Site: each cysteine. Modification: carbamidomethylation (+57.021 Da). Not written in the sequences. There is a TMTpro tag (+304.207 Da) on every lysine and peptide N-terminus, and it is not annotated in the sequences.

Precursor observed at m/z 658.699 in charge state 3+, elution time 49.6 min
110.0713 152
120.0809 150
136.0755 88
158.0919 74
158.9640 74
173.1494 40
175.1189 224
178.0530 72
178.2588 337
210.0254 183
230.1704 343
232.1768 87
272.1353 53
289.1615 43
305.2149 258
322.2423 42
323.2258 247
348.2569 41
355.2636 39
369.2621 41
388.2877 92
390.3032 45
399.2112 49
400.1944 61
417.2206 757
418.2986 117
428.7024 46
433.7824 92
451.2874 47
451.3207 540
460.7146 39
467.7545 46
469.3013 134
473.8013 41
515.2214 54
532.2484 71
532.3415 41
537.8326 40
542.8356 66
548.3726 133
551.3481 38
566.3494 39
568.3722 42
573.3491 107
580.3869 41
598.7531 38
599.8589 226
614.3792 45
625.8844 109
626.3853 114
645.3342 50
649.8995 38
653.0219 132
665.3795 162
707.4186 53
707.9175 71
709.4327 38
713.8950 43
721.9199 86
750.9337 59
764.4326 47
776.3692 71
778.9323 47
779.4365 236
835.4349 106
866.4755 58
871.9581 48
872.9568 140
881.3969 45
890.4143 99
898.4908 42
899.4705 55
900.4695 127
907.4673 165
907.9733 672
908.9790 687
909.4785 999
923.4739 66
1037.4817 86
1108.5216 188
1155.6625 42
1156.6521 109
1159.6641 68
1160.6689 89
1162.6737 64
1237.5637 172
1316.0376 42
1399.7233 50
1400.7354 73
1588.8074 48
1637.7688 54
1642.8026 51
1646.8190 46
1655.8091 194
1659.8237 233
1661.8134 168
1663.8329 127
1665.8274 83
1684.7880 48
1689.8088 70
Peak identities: 175.1189 is y1, 289.1615 is y2, 417.2206 is y3, 532.2484 is y4, 645.3342 is y5, 776.3692 is y6, 890.4143 is y7, 1037.4817 is y8, 1108.5216 is y9, 1237.5637 is y10, 369.2621 is b1++, 433.7824 is b2++, 469.3013 is b3++, 542.8356 is b4++, 599.8589 is b5++, 665.3795 is b6++, 721.9199 is b7++, 779.4365 is b8++, 158.0919 is y1-NH3, 272.1353 is y2-NH3, 399.2112 is y3-H2O, 400.1944 is y3-NH3, 515.2214 is y4-NH3, 653.0219 is p-NH3+++, 120.0809 is immonium F, 305.2149 is tag ion
What it could be:
- KEAFNMIDQNR (99%)
Formula: C73[13C]14H142N20[15N]4O25S; Calculated monoisotopic mass: 1973.0650 Da; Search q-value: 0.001; Neutral mass: 1973.075 Da; Order not fixed by the main ion series: none

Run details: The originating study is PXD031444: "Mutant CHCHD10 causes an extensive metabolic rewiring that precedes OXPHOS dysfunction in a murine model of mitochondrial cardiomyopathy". The sample comes from Mus musculus. Conditions of this sample: material: heart. Proteins were cut into peptides with trypsin. Instrument used: Orbitrap Fusion Lumos. Fragmentation used: HCD.